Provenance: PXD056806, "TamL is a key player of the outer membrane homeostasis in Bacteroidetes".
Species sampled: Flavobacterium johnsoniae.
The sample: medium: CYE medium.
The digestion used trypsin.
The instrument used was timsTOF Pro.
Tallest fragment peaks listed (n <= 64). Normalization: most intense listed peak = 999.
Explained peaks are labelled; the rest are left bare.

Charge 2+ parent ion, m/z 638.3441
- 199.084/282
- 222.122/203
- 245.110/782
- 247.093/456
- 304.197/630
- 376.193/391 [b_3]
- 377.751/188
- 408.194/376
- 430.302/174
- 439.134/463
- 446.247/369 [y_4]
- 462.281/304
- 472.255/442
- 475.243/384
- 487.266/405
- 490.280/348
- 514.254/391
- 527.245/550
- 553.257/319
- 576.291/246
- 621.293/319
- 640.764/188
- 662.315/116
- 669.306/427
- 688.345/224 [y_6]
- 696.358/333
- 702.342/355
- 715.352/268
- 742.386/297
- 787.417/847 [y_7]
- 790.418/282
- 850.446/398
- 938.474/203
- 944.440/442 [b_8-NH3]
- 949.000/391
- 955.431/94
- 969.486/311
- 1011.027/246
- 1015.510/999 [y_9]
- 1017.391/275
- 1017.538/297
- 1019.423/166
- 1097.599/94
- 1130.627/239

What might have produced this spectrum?
FLDIVNQMPAK
Confidence: confident, 99%